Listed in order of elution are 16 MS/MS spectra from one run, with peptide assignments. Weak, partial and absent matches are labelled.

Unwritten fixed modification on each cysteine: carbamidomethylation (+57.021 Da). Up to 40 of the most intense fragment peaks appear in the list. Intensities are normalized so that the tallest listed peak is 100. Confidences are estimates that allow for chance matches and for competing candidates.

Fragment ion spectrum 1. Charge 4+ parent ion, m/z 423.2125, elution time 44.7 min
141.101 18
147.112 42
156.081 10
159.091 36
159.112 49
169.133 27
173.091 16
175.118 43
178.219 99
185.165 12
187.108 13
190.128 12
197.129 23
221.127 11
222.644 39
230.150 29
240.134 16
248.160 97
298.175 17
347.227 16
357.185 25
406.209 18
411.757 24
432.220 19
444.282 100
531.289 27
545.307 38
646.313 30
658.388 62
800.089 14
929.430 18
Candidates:
1. GGK(+114.04)AEDKEWMPVTK: low, 60%
2. GGKAEDK(+114.04)EWMPVTK: very low, 25%
Identified fragments under the best match: y1+ = 147.112; y2+ = 248.160; y3+ = 347.227; y4+ = 444.282; y4++ = 222.644; b3+ = 357.185; b8+ = 929.430; y2-H2O+ = 230.150; internal PV-CO = 169.133; internal PV = 197.129; internal PVT = 298.175; imm W = 159.091

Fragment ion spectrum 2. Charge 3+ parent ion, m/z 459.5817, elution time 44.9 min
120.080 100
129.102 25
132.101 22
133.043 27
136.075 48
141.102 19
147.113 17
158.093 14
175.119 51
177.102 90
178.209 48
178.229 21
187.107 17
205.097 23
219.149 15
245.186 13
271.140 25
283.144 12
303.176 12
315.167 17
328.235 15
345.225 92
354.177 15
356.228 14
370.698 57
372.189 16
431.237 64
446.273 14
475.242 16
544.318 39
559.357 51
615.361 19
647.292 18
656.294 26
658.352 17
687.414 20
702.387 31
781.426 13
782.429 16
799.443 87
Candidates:
1. K(+114.04)ITSNCTIGLR: high, 98%
Elemental formula: C56H101N19O19S
Matched intensity: 22%
Bonds covered: 5 of 10
Identified fragments: y1+ = 175.119; y3+ = 345.225; y5+ = 559.357; b2+ = 356.228; b5+ = 658.352; y1-NH3+ = 158.093; a2+ = 328.235; imm C(cam) = 133.043

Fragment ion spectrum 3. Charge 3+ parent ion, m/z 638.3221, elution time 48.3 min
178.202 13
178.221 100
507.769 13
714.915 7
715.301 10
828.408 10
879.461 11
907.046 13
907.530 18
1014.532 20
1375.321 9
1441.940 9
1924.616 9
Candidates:
1. HGDEIYIAPSGVQK(+114.04)ER: low, 60%
Identified fragments: y8+ = 1014.532; y8++ = 507.769; b6+ = 715.301; y15-H2O++ = 879.461

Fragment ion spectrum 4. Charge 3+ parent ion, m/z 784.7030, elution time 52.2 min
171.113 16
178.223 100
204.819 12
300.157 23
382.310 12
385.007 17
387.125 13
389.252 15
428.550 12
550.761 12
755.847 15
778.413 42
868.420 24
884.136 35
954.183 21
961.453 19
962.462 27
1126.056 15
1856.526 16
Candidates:
1. LGEMWNNTAADDKQPYEK(+114.04)K: fairly high, 85%
Elemental formula: C101H154N28O35S
Matched intensity: 31%
Bonds covered: 6 of 18
Identified fragments: y2+ = 389.252; y5+ = 778.413; y14++ = 868.420; y15++ = 961.453; b2+ = 171.113; b3+ = 300.157

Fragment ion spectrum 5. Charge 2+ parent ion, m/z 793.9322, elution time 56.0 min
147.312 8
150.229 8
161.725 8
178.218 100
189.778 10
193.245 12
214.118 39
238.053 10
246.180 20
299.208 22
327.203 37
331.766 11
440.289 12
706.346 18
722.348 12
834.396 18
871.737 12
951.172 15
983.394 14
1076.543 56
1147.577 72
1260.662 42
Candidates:
1. AAALLAK(+114.04)QAEMEVK: high, 99%
Elemental formula: C68H119N19O22S
Matched intensity: 61%
Bonds covered: 7 of 13
Identified fragments: y2+ = 246.180; y6+ = 706.346; y7+ = 834.396; y8+ = 1076.543; y9+ = 1147.577; y10+ = 1260.662; b3+ = 214.118; b4+ = 327.203; b5+ = 440.289; a4+ = 299.208

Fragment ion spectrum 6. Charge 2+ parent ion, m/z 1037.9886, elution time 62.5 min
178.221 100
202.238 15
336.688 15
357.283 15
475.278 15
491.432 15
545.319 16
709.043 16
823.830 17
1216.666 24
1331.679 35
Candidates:
1. SDGGYTYDTSDLAAIK(+114.04)QR: low, 60%
Identified fragments: y3+ = 545.319; y10+ = 1216.666; y11+ = 1331.679

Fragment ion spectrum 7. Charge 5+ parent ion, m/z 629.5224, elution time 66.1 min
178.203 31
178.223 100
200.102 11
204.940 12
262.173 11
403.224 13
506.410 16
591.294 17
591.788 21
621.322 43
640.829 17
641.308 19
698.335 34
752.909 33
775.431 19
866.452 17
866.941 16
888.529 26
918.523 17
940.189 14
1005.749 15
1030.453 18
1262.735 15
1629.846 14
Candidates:
1. QAALK(+114.04)SHYADVDPENQNFLLESNLGKK: low, 60%
Identified fragments: y7+ = 775.431; y8+ = 888.529; y13++ = 752.909; b2+ = 200.102; b10-H2O++ = 591.294; b10-NH3++ = 591.788; b11-H2O++ = 640.829; b11-NH3++ = 641.308; b12-H2O++ = 698.335

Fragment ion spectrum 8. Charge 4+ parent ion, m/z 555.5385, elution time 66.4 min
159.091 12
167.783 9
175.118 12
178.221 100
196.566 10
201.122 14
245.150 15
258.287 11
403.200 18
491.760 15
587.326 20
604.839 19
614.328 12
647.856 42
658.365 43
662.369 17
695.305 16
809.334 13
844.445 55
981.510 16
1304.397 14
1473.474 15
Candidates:
1. QPDK(+114.04)ENVSLLHWAAINNR: fairly high, 90%
Elemental formula: C96H151N31O30
Matched intensity: 52%
Bonds covered: 7 of 17
Identified fragments: y1+ = 175.118; y3+ = 403.200; y5+ = 587.326; y6+ = 658.365; y7+ = 844.445; y8+ = 981.510; y11++ = 647.856; b5-NH3+ = 695.305; b6-NH3+ = 809.334; internal SL = 201.122; imm W = 159.091

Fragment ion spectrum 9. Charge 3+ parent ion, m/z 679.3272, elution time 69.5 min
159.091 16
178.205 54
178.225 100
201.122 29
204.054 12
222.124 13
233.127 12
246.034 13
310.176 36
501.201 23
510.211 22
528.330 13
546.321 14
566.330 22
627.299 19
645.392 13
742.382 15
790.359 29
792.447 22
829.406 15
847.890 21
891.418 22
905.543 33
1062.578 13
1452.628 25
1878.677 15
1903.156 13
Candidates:
1. EVIK(+114.04)PYDWTYTTDYK: fairly high, 90%
Elemental formula: C95H134N20O30
Matched intensity: 34%
Bonds covered: 6 of 14
Identified fragments: y2+ = 310.176; y5+ = 627.299; y6+ = 790.359; y7+ = 891.418; y11+ = 1452.628; y12++ = 847.890; b4-H2O+ = 566.330; a2+ = 201.122; imm W = 159.091

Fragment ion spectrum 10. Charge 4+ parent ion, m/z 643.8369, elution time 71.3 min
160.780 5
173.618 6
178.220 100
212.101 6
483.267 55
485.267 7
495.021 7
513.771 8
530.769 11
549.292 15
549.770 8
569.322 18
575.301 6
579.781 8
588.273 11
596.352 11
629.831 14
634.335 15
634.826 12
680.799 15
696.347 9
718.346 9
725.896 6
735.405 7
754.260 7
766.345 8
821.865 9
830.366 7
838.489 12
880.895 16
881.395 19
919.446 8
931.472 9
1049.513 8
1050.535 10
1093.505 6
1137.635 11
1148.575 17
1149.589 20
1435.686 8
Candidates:
1. KDEKTDTLEDLFPTTK(+114.04)IPNPR: fairly high, 90%
Elemental formula: C112H182N30O39
Matched intensity: 27%
Bonds covered: 6 of 20
Identified fragments: y4+ = 483.267; y5+ = 596.352; y6+ = 838.489; y9+ = 1137.635; y9++ = 569.322; b8+ = 931.472; b10++ = 588.273; b12+ = 1435.686; b12++ = 718.346

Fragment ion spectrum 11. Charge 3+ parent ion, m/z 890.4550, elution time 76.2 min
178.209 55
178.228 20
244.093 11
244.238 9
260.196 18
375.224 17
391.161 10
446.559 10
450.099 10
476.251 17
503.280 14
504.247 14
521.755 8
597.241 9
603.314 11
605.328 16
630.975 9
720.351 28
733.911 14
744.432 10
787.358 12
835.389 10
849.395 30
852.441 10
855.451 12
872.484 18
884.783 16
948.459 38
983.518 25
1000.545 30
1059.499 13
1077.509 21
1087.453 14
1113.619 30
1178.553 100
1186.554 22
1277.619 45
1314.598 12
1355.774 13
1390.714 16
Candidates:
1. DKDNTNVNADVQK(+114.04)LQQQLQDIK: high, 99%
Elemental formula: C110H185N35O42
Matched intensity: 35%
Bonds covered: 11 of 21
Identified fragments: y2+ = 260.196; y3+ = 375.224; y4+ = 503.280; y6+ = 744.432; y7+ = 872.484; y8+ = 1000.545; y9+ = 1113.619; y10+ = 1355.774; b7+ = 787.358; b10+ = 1087.453; b11+ = 1186.554; b12+ = 1314.598; y7-NH3+ = 855.451; y8-NH3+ = 983.518; y11-NH3++ = 733.911; p-NH3+++ = 884.783

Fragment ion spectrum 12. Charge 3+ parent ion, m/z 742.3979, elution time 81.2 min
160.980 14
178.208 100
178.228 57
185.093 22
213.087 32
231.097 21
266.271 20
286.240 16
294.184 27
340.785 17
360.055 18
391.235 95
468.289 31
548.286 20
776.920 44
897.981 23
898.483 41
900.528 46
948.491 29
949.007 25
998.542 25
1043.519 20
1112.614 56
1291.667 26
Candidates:
1. ETVTK(+114.04)GFVHPDPLWIPFK: fairly high, 90%
Elemental formula: C107H157N25O27
Matched intensity: 52%
Bonds covered: 7 of 17
Identified fragments: y2+ = 294.184; y3+ = 391.235; y7+ = 900.528; y9+ = 1112.614; y13++ = 776.920; y14++ = 897.981; b2+ = 231.097; y8-NH3+ = 998.542; b2-H2O+ = 213.087; b9-H2O++ = 548.286; y14++ isotope = 898.483

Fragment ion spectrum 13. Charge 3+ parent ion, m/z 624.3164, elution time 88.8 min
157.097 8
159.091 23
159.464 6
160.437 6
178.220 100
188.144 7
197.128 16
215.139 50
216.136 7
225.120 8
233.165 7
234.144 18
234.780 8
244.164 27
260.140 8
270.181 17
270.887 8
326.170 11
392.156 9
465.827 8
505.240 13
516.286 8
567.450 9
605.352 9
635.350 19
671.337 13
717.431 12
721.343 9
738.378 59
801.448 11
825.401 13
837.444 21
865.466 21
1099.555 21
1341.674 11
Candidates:
1. EITWK(+114.04)DFVNNYLSK: fairly high, 90%
Elemental formula: C86H127N21O26
Matched intensity: 42%
Bonds covered: 4 of 13
Identified fragments: y2+ = 234.144; y6+ = 738.378; y7+ = 837.444; y10+ = 1341.674; y10++ = 671.337; y2-H2O+ = 216.136; y6-NH3+ = 721.343; b2-H2O+ = 225.120; b3-H2O+ = 326.170; a2+ = 215.139; internal NNY = 392.156; internal K(+114.04)DF = 505.240; imm W = 159.091

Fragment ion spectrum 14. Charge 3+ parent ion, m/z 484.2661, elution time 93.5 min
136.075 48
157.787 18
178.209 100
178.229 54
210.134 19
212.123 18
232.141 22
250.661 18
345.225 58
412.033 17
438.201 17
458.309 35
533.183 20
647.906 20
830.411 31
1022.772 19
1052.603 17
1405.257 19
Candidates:
1. LFHIDFGYILGR: fairly high, 90%
Elemental formula: C71H103N17O16
Matched intensity: 35%
Bonds covered: 4 of 11
Identified fragments: y2+ = 232.141; y3+ = 345.225; y4+ = 458.309; b7+ = 830.411; imm Y = 136.075

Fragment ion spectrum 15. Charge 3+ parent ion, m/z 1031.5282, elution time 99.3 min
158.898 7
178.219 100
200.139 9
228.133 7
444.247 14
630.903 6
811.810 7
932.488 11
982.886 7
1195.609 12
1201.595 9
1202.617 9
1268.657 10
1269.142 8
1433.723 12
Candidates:
1. NISELFYYAQK(+114.04)AVLHPTAPLYDPEAK: low, 60%
Identified fragments: y4+ = 444.247; y8+ = 932.488; y11+ = 1201.595; y21++ = 1268.657; b2+ = 228.133; y13-H2O+ = 1433.723; a2+ = 200.139

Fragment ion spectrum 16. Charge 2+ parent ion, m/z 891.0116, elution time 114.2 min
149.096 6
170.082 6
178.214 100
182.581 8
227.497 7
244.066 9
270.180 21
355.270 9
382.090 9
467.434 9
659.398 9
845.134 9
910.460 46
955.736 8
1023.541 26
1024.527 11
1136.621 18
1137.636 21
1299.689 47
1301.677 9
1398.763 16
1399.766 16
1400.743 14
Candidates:
1. LVGLVYILPAAYFWR: fairly high, 90%
Elemental formula: C91H133N19O18
Matched intensity: 44%
Bonds covered: 6 of 14
Identified fragments: y7+ = 910.460; y8+ = 1023.541; y9+ = 1136.621; y10+ = 1299.689; y11+ = 1398.763; b3+ = 270.180; y11+ isotope = 1399.766

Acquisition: The sample originates from Homo sapiens. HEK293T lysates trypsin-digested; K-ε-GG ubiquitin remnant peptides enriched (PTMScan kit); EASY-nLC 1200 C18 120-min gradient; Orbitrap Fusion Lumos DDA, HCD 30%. Sample conditions: strain: HEK293T; material: cells; genotype: mysterin ATPase mutant (K2426A/K2775A) overexpression; extract: K-ε-GG ubiquitin remnant peptide enrichment. The peptides result from digestion with trypsin. Precursors were fragmented using HCD; instrument: Orbitrap Fusion Lumos.